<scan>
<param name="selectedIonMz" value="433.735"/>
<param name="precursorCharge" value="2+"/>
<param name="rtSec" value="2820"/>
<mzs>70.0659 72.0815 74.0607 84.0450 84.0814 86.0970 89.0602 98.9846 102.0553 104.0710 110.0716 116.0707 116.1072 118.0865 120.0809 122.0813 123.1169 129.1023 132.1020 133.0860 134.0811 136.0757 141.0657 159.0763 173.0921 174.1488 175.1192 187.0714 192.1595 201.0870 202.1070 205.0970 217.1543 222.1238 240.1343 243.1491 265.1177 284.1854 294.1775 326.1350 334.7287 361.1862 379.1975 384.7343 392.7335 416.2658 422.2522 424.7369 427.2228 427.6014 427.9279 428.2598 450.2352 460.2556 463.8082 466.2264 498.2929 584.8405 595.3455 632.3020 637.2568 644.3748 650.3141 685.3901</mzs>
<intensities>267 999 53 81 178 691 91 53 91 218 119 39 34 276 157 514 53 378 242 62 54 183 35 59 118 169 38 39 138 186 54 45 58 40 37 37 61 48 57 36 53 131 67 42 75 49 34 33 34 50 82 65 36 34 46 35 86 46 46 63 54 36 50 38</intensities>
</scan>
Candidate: AEAPPPSVV (99%)
Elemental formula: C39H63N9O13
Share of listed intensity explained: 33%
Bonds covered: 6 of 8
Protein match: Probable ATP-dependent RNA helicase DDX17 (DDX17, Q92841)
Location: 46-54
Protein's organism: Homo sapiens
Neutral mass: 865.455 Da
Annotated peaks: [(70.0659, "immonium P"), (72.0815, "immonium V"), (84.0450, "immonium E-H2O"), (102.0553, "immonium E"), (118.0865, "y1"), (173.0921, "a2"), (201.0870, "b2"), (217.1543, "y2"), (379.1975, "int(PPPS)"), (466.2264, "b5"), (498.2929, "y5"), (595.3455, "y6"), (632.3020, "b7-H2O"), (650.3141, "b7")]

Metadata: The material is from Homo sapiens. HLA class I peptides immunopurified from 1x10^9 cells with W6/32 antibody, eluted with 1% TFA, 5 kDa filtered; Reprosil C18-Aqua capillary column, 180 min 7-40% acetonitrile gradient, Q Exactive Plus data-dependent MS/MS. Conditions of this sample: strain: HMy2.C1R transfected with HLA-B*40:02; material: B lymphoblastoid cells; extract: HLA class I-bound peptides (W6/32 immunoaffinity, acid elution). The samples were not digested with a protease. Spectra were acquired by HCD fragmentation.